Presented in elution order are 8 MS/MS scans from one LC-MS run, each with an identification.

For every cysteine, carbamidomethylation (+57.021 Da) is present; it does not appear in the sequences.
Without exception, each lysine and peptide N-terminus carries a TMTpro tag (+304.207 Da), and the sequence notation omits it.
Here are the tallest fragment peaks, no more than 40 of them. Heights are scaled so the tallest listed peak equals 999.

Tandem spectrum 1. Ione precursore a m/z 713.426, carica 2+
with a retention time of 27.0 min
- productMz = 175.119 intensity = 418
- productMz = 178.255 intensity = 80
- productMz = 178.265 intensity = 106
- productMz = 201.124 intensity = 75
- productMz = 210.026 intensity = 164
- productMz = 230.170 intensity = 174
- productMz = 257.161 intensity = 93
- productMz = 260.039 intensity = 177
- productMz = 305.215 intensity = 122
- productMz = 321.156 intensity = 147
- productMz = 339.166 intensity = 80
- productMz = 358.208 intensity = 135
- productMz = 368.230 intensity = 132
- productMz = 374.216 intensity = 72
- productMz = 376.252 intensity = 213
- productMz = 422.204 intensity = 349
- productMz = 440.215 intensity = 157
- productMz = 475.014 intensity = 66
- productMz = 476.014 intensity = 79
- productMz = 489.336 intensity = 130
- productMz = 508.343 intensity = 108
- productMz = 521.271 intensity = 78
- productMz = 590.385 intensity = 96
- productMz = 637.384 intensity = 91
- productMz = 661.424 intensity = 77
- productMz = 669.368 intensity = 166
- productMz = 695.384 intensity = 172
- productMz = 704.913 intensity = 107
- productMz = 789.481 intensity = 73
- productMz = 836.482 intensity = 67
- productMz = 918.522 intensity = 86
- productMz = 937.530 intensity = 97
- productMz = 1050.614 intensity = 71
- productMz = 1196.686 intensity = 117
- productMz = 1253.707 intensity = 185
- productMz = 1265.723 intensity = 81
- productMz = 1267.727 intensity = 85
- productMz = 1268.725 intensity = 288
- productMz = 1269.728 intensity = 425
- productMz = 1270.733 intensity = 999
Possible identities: {"AITAQEGK": "probable, 90%"}
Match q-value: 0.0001 | Residues the ladder does not order: G7-K8
Explained peaks:
tag ion 305.215
b1 376.252
b2 489.336
y2 508.343
b3 590.385
y3 637.384
b4 661.424
b5 789.481
y5 836.482
b6 918.522
y6 937.530
y7 1050.614

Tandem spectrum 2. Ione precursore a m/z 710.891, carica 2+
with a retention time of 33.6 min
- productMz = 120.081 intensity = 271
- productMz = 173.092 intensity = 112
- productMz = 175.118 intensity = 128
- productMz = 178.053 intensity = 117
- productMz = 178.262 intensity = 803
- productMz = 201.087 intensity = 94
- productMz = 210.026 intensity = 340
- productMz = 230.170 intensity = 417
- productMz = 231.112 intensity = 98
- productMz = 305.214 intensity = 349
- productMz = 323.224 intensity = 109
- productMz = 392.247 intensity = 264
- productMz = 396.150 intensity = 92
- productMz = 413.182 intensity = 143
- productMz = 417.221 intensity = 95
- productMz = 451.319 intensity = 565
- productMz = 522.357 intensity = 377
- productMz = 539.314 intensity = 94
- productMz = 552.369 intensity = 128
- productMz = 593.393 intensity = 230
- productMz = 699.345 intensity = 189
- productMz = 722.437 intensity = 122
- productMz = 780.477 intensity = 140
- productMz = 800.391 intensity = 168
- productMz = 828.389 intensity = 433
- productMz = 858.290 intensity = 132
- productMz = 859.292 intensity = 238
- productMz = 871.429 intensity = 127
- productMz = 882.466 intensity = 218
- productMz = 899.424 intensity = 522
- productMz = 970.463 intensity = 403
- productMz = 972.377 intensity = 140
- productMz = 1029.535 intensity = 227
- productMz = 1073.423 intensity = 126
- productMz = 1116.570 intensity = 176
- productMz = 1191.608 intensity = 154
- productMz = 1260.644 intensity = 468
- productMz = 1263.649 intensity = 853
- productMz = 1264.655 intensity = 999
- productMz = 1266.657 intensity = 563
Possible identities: {"SFCEAAK": "secure, 99%"}
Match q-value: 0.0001 | Residues the ladder does not order: none
Explained peaks:
Imm-F 120.081
tag ion 305.214
b1 392.247
y1 451.319
y2 522.357
b2 539.314
y3 593.393
b3 699.345
y4 722.437
a4 800.391
b4 828.389
a5 871.429
y5 882.466
b5 899.424
b6 970.463
y6 1029.535

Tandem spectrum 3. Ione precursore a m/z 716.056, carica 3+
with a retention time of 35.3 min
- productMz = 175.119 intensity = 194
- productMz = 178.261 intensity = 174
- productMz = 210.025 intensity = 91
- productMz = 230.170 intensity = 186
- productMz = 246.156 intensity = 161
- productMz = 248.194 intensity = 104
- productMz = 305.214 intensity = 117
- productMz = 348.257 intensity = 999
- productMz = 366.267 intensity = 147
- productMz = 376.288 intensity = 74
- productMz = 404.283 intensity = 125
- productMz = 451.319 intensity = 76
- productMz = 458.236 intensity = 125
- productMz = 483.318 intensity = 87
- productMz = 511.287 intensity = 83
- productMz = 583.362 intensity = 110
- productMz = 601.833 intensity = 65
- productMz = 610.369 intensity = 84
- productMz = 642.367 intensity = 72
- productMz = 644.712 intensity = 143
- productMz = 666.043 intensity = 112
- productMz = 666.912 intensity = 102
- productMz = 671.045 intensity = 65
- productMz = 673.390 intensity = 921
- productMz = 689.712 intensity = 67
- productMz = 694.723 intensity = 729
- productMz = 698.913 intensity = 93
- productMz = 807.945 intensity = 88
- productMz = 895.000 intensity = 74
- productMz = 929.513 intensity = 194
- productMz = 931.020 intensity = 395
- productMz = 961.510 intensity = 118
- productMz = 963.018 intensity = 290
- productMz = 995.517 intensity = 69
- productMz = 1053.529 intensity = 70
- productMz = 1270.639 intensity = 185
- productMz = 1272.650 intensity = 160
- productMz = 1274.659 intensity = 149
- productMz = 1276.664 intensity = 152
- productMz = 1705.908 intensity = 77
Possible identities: {"VKEGM[+15.9949]NIVEAM[+15.9949]ER": "probable, 90%"}
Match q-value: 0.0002 | Residues the ladder does not order: K2-E3, G4-N6, V8-E12
Explained peaks:
y1 175.119
tag ion 305.214
a1 376.288
b1 404.283
y4-CH4SO 458.236
b3(2+) 483.318
b6(2+) 642.367
prec-CH4SO(3+) 694.723
b7(2+) 698.913

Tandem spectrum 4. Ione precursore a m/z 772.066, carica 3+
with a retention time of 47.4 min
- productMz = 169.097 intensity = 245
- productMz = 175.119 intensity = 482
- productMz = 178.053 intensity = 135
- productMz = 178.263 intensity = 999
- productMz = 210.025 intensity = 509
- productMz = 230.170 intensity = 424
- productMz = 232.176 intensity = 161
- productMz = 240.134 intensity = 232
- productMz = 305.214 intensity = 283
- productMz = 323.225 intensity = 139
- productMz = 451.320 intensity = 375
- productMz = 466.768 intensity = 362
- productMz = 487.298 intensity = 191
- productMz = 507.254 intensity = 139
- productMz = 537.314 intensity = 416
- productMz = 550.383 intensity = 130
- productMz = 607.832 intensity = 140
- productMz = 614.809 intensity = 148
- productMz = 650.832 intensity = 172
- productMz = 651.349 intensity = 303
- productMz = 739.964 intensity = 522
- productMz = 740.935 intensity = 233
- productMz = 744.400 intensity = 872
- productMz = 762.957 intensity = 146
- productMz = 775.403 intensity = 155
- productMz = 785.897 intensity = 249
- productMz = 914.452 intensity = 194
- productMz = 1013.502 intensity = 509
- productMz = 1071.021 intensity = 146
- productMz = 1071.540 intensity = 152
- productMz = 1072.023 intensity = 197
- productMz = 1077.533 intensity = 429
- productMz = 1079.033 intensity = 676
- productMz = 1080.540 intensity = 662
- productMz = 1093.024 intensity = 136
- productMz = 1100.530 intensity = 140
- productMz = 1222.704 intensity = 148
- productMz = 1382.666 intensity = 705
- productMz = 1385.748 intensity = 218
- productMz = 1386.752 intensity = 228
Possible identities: {"GWLRDPNASPGDAGEQAIR": "probable, 90%"}
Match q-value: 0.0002 | Residues the ladder does not order: G1-D5, P6-A8, P10-D12, A13-E15, Q16-I18
Explained peaks:
y1 175.119
tag ion 305.214
b5(2+) 466.768
y4 487.298
y10(2+) 507.254
b8(2+) 607.832
b9(2+) 651.349
y7 744.400
b12(2+) 785.897
b15(2+) 914.452
y10 1013.502
y11 1100.530
y14 1382.666

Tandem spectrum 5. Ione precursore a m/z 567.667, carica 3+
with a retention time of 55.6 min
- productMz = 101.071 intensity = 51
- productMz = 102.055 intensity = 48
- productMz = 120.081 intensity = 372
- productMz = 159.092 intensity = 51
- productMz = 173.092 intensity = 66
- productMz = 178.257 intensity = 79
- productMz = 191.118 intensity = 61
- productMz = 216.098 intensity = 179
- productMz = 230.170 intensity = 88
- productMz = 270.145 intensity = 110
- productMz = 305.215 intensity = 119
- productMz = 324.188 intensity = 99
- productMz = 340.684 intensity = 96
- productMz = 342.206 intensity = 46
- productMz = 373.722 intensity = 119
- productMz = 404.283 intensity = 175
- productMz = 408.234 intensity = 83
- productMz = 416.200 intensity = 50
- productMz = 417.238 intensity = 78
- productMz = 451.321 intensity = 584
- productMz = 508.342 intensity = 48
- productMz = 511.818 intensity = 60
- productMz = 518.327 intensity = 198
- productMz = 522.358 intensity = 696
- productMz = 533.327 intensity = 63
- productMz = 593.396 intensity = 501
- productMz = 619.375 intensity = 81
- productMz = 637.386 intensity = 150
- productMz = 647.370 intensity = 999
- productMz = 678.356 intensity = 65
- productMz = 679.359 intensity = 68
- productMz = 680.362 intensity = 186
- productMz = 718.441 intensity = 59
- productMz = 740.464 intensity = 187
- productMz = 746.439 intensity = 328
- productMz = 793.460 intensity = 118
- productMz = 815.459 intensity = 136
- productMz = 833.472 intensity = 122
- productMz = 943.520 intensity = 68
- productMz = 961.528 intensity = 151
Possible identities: {"VNEVSQFAAK": "secure, 99%"}
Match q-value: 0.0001 | Residues the ladder does not order: none
Explained peaks:
Imm-Q 101.071
Imm-E 102.055
Imm-F 120.081
internal SQ 216.098
tag ion 305.215
b1 404.283
y1 451.321
b2 518.327
y2 522.358
y3 593.396
a3 619.375
b3 647.370
a4 718.441
y4 740.464
b4 746.439
b5-H2O 815.459
b5 833.472
b6-H2O 943.520
b6 961.528

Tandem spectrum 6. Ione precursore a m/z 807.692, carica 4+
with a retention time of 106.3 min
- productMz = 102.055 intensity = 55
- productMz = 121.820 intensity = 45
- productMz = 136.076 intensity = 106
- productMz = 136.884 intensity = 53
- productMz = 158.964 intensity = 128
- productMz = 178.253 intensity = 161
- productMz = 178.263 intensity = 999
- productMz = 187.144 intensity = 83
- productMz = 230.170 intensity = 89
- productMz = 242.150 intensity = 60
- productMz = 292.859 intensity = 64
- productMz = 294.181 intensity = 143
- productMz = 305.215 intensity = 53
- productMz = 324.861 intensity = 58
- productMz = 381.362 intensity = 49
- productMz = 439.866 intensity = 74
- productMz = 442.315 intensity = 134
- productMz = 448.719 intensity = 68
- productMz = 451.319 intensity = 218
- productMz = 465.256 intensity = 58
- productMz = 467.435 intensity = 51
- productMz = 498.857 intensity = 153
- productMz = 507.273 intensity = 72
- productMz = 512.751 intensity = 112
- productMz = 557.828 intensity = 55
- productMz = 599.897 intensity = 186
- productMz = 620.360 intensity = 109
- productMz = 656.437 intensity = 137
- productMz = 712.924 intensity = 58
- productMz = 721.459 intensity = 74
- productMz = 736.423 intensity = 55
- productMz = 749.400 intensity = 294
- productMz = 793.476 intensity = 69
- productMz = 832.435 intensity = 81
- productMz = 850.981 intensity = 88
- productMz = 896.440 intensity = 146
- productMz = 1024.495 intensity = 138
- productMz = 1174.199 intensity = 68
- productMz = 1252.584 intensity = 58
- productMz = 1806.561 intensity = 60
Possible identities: {"SDLEM[+15.9949]QYETLQEELMALKK": "secure, 99%"}
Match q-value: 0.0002 | Residues the ladder does not order: S1-D2, Y7-E13, M15-A16
Explained peaks:
Imm-E 102.055
Imm-Y 136.076
tag ion 305.215
y2(2+) 442.315
y1 451.319
y3(2+) 498.857
b2 507.273
y5(2+) 599.897
b3 620.360
y6(2+) 656.437
b4 749.400
b5-CH4SO 832.435
b5 896.440
b6 1024.495

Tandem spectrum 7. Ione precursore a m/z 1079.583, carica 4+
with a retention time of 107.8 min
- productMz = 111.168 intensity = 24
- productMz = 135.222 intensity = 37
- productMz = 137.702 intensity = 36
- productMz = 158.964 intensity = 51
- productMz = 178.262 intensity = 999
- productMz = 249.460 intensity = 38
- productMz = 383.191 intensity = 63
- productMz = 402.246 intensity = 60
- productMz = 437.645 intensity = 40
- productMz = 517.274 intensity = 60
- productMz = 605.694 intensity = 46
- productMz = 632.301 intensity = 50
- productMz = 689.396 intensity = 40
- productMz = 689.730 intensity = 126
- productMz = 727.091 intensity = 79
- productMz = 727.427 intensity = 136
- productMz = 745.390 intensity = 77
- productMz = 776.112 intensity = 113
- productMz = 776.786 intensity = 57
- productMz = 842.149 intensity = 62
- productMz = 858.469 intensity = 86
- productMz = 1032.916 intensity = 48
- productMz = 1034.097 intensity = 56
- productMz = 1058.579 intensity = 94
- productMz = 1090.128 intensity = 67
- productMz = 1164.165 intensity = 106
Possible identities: {"QKDVDKEFYLFPTVFDENESLLLDDNIR": "probable, 90%"}
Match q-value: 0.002 | Residues the ladder does not order: Q1-Y9, P12-T13, V14-E19, S20-L21, N26-R28
Explained peaks:
y3 402.246
y4 517.274
y5 632.301
b9(3+) 689.396
b10(3+) 727.091
b10(3+)+i 727.427
y6 745.390
b11(3+) 776.112
b13(3+) 842.149
y7 858.469
y9 1058.579
b10(2+) 1090.128

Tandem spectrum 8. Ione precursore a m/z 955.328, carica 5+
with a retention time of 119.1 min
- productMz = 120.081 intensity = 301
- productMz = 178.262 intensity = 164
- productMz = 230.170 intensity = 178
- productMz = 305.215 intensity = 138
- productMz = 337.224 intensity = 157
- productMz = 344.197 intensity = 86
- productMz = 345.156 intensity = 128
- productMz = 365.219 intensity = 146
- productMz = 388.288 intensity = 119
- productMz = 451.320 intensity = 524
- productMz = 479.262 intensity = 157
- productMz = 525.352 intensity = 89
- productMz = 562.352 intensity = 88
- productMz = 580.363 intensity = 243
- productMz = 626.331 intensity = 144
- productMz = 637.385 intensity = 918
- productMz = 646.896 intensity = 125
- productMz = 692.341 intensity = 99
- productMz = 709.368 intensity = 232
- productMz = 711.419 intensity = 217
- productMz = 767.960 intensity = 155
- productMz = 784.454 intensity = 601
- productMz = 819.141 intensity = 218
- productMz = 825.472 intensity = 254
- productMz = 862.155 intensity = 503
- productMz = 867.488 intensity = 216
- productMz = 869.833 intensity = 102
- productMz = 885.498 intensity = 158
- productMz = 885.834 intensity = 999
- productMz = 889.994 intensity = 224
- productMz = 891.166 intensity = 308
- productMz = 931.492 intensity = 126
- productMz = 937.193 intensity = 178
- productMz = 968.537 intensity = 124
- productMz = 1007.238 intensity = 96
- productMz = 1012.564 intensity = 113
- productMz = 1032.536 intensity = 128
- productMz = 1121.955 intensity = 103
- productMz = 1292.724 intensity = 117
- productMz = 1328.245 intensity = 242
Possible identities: {"VNVKNEEIDEMIKEAPGPINFTVFLTM[+15.9949]FGEK": "secure, 99%"}
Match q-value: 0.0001 | Residues the ladder does not order: V1-K4, N5-E6, M11-K13, P16-G17, P18-I19, N20-L25
Explained peaks:
Imm-F 120.081
tag ion 305.215
internal PGPI 365.219
y1 451.320
internal PGPIN 479.262
b4(2+) 525.352
y2-H2O 562.352
y2 580.363
internal PGPINF 626.331
y3 637.385
b6(2+) 646.896
b7(2+) 711.419
b8(2+) 767.960
y4 784.454
b13(3+) 819.141
b9(2+) 825.472
b14(3+) 862.155
y5-CH4SO 867.488
b15(3+) 885.834
b10(2+) 889.994
y5 931.492
b17(3+) 937.193
y6-CH4SO 968.537
b19(3+) 1007.238
y6 1032.536
b14(2+) 1292.724
b15(2+) 1328.245

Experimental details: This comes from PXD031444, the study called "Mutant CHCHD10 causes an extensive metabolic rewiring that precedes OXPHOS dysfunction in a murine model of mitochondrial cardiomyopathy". organism=Mus musculus. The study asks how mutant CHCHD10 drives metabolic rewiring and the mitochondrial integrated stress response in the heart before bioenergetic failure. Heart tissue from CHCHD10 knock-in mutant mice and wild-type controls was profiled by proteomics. Experimental condition: material: heart. Cleaved with trypsin. Instrument and fragmentation method: Orbitrap Fusion Lumos, HCD.